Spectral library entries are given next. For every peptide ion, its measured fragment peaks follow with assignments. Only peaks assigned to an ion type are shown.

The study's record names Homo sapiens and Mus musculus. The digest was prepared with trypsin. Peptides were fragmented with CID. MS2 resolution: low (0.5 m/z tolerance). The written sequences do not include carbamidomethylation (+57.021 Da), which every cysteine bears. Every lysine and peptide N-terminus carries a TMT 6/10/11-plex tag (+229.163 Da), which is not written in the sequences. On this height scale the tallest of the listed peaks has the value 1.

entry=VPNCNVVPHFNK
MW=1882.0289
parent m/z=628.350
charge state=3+
m/z	Intensität	Zuordnung
301.16	0.054	a(1)
329.28	0.127	b(1)
376.33	0.082	y(1)
387.88	0.300	y(4)(2+)
407.92	0.225	b(5)(2+)
436.35	1.000	y(5)(2+)
457.27	0.403	b(6)(2+)
490.33	0.253	y(2)
491.27	0.074	y(2) 13C
506.90	0.045	b(7)(2+)
637.40	0.412	y(3)
638.41	0.101	y(3) 13C
697.32	0.066	b(10)(2+)
774.49	0.098	y(4)
775.36	0.045	y(4) 13C
778.15	0.345	y(11)(2+)
814.37	0.103	b(5)
871.46	0.846	y(5)
872.51	0.411	y(5) 13C
913.52	0.255	b(6)
914.47	0.064	b(6) 13C
970.55	0.068	y(6)
1012.49	0.650	b(7)
1013.58	0.312	b(7) 13C
ID confidence: near certain

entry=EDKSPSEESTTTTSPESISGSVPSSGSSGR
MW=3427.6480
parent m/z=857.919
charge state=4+
m/z	Intensität	Zuordnung
463.17	0.021	y(5)
716.38	0.036	y(8)-H2O
734.32	1.000	y(8)
735.39	0.198	y(8) 13C
745.71	0.089	y(16)(2+)
774.96	0.042	b(10)(2+)
789.26	0.093	y(17)(2+)
825.47	0.105	b(11)(2+)
831.42	0.073	b(3)
876.03	0.071	b(12)(2+)
920.41	0.024	y(10)
926.71	0.220	b(13)(2+)
970.17	0.334	b(14)(2+)
977.43	0.056	y(11)
978.46	0.024	y(11) 13C
1064.39	0.047	y(12)
1065.33	0.025	y(12) 13C
1083.16	0.060	b(16)(2+)
1117.64	0.084	b(17)-H2O(2+)
1183.13	0.063	b(18)(2+)
1226.54	0.032	b(19)(2+)
1289.77	0.098	b(21)-H2O(2+)
1348.07	0.040	b(22)(2+)
ID confidence: near certain